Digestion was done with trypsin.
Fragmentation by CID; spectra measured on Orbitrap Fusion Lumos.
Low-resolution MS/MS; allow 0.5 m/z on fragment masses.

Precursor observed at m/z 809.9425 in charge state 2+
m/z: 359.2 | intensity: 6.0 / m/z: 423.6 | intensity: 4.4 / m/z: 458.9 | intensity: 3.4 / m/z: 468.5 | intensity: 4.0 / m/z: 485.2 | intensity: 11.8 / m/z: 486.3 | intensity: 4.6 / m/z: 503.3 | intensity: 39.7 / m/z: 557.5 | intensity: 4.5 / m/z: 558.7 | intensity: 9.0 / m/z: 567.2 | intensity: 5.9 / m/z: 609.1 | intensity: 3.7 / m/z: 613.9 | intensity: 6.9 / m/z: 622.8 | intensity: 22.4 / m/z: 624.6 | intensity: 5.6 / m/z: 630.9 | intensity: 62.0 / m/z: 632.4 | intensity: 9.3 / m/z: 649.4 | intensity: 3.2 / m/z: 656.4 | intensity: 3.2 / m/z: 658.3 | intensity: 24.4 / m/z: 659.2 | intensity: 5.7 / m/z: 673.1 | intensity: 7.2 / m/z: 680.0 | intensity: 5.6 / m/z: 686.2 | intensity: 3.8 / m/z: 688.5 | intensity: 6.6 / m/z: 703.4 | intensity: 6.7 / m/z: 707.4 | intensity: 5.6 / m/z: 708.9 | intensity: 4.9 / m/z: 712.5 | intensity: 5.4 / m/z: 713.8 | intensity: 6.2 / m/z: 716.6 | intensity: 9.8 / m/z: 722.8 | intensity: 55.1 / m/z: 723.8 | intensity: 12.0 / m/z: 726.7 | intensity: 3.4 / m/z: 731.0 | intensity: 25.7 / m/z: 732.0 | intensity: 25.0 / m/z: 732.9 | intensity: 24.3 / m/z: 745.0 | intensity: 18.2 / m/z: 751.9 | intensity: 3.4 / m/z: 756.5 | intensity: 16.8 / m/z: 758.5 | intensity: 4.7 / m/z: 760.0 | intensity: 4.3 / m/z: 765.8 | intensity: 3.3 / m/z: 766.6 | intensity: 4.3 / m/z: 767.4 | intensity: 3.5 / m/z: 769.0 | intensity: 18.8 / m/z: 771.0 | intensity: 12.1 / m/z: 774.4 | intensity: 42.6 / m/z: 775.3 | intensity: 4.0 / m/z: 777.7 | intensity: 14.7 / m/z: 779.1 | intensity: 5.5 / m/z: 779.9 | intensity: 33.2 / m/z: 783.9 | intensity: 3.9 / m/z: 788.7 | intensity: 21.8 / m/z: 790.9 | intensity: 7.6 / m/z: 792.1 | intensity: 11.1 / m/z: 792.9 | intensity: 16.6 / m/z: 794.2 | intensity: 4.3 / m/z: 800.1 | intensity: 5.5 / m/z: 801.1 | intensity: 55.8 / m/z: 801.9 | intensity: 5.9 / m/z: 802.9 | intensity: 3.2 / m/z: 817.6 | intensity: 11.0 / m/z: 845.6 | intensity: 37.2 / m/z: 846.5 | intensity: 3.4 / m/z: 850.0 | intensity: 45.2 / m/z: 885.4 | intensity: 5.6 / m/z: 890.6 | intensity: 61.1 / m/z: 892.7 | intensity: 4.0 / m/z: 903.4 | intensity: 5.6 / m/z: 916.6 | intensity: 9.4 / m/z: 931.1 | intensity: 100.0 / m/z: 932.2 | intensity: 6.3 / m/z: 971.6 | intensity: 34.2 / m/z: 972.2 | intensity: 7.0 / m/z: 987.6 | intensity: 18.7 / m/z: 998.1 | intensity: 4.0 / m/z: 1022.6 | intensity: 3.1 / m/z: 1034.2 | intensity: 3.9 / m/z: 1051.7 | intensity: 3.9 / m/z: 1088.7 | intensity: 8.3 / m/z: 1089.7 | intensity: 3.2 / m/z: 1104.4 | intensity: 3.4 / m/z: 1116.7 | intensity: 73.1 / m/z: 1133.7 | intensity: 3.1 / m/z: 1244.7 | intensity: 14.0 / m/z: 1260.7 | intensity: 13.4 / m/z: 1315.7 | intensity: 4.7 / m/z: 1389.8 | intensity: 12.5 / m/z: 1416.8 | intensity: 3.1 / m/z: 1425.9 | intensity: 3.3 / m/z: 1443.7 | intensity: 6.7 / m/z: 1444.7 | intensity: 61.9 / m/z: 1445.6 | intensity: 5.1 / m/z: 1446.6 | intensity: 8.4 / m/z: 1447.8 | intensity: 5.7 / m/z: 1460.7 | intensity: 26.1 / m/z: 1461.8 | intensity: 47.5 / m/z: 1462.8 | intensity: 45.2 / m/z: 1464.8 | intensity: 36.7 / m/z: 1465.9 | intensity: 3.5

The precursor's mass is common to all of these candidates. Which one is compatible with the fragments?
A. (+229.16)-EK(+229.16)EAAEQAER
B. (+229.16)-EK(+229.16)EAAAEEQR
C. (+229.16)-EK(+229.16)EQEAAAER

A.

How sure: firm, 99%
Fragment matches: 359.2 = b_1, 503.3 = y_4, 622.8 = b_7^2, 630.9 = y_9^2, 632.4 = y_5, 688.5 = a_2, 703.4 = y_6, 716.6 = b_2, 722.8 = b_9^2, 774.4 = y_7, 775.3 = y_7 13C, 801.1 = precursor-H2O^2, 817.6 = a_3, 845.6 = b_3, 846.5 = b_3 13C, 885.4 = y_8-H2O, 903.4 = y_8, 916.6 = b_4, 987.6 = b_5, 1088.7 = a_6, 1116.7 = b_6, 1244.7 = b_7, 1260.7 = y_9, 1315.7 = b_8, 1416.8 = a_9, 1444.7 = b_9, 1445.6 = b_9 13C